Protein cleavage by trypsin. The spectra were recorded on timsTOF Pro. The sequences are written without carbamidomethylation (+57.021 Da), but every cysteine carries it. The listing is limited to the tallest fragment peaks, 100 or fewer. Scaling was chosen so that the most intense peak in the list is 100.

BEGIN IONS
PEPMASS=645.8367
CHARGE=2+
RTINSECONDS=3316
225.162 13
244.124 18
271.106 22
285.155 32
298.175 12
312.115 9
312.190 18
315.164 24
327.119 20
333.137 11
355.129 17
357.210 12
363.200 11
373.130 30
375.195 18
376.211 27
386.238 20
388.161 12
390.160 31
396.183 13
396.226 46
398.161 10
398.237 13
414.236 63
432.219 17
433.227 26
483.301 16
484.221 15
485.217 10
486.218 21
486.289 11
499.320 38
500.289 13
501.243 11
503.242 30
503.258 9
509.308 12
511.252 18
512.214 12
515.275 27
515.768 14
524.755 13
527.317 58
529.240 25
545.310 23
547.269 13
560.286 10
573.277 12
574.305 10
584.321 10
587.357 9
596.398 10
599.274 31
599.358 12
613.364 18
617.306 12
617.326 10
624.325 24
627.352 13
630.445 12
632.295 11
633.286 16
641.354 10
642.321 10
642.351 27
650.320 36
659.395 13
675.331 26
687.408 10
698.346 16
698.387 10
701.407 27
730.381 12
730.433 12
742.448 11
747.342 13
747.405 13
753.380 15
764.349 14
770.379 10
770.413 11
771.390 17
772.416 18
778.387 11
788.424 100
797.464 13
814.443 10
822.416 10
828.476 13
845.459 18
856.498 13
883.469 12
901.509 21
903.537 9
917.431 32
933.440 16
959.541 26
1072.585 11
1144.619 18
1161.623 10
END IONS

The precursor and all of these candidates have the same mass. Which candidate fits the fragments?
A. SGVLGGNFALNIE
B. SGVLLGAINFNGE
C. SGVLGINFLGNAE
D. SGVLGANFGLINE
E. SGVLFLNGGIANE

SGVLGINFLGNAE (C).

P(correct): 99%
Peak identities: {"333.137": "y3 +NAE", "390.160": "y4 +G", "503.242": "y5 +L", "650.320": "y6 +F", "764.349": "y7 +N", "244.124": "b3 +SGV", "357.210": "b4 +L", "414.236": "b5 +G", "527.317": "b6 +I", "641.354": "b7 +N", "788.424": "b8 +F", "901.509": "b9 +L", "1072.585": "b11 +GN", "373.130": "y4-NH3", "486.218": "y5-NH3", "632.295": "y6-H2O", "633.286": "y6-NH3", "747.342": "y7-NH3", "917.431": "y9-NH3", "396.226": "b5-H2O", "509.308": "b6-H2O", "624.325": "b7-NH3", "770.413": "b8-H2O", "771.390": "b8-NH3", "386.238": "a5", "499.320": "a6", "613.364": "a7", "285.155": "internal-GIN", "398.237": "internal-LGIN", "432.219": "internal-GINF"}